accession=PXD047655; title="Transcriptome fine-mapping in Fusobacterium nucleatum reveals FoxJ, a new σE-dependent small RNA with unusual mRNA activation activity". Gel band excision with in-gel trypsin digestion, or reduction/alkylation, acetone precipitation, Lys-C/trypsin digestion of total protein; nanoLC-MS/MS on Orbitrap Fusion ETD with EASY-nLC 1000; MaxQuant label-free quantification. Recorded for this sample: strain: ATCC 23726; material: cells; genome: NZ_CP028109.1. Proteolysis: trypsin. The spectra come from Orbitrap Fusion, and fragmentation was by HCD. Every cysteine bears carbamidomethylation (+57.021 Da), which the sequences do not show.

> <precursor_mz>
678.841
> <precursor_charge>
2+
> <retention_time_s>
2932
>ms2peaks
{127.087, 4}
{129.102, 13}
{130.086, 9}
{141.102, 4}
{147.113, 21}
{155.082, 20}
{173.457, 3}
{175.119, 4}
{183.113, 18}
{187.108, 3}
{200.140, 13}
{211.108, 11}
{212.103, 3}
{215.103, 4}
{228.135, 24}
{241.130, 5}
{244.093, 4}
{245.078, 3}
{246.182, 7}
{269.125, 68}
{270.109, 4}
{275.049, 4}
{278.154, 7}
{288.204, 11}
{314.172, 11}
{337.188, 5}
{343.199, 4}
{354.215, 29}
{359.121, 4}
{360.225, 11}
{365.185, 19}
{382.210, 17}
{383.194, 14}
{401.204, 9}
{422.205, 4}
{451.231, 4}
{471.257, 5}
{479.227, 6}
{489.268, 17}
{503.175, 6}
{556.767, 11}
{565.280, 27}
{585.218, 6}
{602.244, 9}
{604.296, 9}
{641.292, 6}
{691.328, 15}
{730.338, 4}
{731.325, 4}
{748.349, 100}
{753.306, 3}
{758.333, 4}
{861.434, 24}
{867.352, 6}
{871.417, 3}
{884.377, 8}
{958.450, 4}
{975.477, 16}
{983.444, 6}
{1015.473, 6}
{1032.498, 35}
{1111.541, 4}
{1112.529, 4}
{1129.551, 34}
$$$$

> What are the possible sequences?
INPGNIGSDENVK
Confidence in the match: 99%

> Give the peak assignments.
147.113  y1
246.182  y2
360.225  y3
489.268  y4
604.296  y5
691.328  y6
748.349  y7
861.434  y8
975.477  y9
1032.498  y10
1129.551  y11
565.280  y11^2+
228.135  b2
382.210  b4
129.102  y1-H2O
130.086  y1-NH3
343.199  y3-NH3
471.257  y4-H2O
730.338  y7-H2O
731.325  y7-NH3
958.450  y9-NH3
1015.473  y10-NH3
1111.541  y11-H2O
1112.529  y11-NH3
556.767  y11-NH3^2+
211.108  b2-NH3
365.185  b4-NH3
479.227  b5-NH3
200.140  a2
354.215  a4
127.087  internal PG-CO
155.082  internal PG
212.103  internal NP
244.093  internal EN
245.078  internal DE
269.125  internal NPG
359.121  internal DEN

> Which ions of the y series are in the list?
y1, y2, y3, y4, y5, y6, y7, y8, y9, y10 and y11.

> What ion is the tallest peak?
The ion y7 gives the peak at m/z 748.349; it corresponds to the last 7 residues (GSDENVK), charge 1+.